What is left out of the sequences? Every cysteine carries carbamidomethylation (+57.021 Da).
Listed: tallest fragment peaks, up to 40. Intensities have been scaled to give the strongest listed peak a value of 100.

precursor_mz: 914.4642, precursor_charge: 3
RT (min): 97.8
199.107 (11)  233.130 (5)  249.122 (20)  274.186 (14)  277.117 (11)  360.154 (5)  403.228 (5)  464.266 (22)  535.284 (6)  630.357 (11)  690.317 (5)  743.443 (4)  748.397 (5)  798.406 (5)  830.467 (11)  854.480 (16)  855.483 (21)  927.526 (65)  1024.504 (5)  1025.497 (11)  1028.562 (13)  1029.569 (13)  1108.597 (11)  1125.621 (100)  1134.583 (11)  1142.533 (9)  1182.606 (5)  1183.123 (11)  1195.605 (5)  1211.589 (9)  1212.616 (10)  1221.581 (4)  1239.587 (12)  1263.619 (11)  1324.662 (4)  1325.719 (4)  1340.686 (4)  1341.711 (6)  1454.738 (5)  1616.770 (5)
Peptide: EFTPPPDKGGVFENTPTPSLQVEVR
Reliability: 0.90
Calculated mass: 2740.3708 Da
Precursor error: -0.0 ppm
Bond coverage: 10 of 24
Neutral mass: 2740.371 Da
What each peak is: internal TP (199.11), a2 (249.12), y2 (274.19), b2 (277.12), b3-H2O (360.15), y3 (403.23), y8^2 (464.27), internal PPPDK (535.28), y5 (630.36), y6 (743.44), y7 (830.47), y8 (927.53), y9 (1028.56), y9 iso1 (1029.57), y10-NH3 (1108.60), y10 (1125.62), y22^2 (1182.61), b15 (1616.77)

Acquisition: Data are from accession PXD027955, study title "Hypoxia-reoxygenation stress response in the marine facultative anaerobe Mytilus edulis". The specimen is from Mytilus edulis. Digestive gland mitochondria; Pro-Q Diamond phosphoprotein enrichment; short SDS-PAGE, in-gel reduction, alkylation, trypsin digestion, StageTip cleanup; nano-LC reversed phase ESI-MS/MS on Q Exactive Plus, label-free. Sample details: material: digestive gland mitochondria; extract: phosphoprotein enrichment; treatment: hypoxia-reoxygenation (10 min anoxia, 15 min reoxygenation). Protease for the digest: trypsin.